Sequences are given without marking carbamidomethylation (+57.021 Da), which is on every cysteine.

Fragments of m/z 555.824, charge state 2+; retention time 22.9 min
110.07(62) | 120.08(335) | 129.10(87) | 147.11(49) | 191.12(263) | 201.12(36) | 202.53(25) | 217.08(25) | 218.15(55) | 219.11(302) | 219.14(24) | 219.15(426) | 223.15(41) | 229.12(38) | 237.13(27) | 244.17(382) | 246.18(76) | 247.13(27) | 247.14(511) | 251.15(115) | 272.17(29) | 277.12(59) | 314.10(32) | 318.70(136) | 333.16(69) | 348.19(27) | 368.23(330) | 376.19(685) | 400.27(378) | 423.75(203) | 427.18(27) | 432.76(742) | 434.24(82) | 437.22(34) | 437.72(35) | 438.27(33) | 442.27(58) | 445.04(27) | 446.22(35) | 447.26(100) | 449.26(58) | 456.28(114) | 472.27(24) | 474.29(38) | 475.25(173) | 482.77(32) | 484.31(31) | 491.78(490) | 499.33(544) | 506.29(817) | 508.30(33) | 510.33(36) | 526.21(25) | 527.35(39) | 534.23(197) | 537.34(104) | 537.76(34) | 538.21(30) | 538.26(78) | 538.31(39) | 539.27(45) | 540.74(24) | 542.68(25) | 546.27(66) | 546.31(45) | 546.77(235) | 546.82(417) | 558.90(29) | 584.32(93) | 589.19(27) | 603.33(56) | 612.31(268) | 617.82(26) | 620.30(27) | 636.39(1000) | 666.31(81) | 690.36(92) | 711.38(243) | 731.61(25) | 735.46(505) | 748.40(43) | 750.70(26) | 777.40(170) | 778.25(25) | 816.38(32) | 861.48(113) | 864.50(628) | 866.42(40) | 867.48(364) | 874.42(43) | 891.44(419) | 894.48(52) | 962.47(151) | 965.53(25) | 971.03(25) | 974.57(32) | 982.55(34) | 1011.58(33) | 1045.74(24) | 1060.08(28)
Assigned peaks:
147.11: y1 +K
244.17: y2 +P
400.27: y3 +R
499.33: y4 +V
636.39: y5 +H
318.70: y5++
735.46: y6 +V
368.23: y6++
864.50: y7 +E
432.76: y7++
1011.58: y8 +F
506.29: y8++
247.14: b2 +VF
376.19: b3 +E
475.25: b4 +V
612.31: b5 +H
711.38: b6 +V
867.48: b7 +R
434.24: b7++
482.77: b8++ +P
129.10: y1-H2O
423.75: y7-H2O++
219.15: a2
348.19: a3
447.26: a4
584.32: a5
546.82: precursor-H2O++
201.12: int EV-CO
229.12: int EV
237.13: int VH
277.12: int FE
110.07: Imm-H
120.08: Imm-F
Candidate sequences: {"VFEVHVRPK": 0.99}
Elemental formula: C52H83N15O12
Calculated monoisotopic mass: 1109.6346 Da
Observed mass: 1109.633 Da
Residues whose order the peaks leave open: none

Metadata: The sample: run type: standard. Fragmentation: HCD. The peptides are synthetic standards.